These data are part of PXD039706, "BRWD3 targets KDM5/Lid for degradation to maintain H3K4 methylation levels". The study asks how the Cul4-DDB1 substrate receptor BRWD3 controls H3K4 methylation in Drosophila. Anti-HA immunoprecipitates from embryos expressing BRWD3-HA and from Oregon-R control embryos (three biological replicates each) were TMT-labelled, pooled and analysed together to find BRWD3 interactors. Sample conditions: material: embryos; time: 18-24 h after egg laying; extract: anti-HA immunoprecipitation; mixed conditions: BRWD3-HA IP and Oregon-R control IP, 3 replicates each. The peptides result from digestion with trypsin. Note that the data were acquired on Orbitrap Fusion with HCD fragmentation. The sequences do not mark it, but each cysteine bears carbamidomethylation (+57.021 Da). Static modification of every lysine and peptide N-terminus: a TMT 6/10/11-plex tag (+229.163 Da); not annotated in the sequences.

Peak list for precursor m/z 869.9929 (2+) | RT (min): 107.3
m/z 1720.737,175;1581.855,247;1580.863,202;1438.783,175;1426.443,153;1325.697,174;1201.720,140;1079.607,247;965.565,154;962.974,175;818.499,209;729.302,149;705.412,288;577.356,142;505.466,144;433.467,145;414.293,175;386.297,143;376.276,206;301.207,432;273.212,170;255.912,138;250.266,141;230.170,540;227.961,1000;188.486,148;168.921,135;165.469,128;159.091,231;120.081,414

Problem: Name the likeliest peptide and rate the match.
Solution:
1) ALYAGLFNWLVSR - 0.99

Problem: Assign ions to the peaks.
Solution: y11 at 1325.70, y12 at 1438.78, b1 at 301.21, b2 at 414.29, b3 at 577.36, b5 at 705.41, b6 at 818.50, b7 at 965.57, b8 at 1079.61, a1 at 273.21, a2 at 386.30, imm(F) at 120.08, imm(W) at 159.09, whole tag at 230.17

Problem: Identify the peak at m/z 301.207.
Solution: The identity of the m/z 301.207 peak is b1: the first residue (A), charge 1+.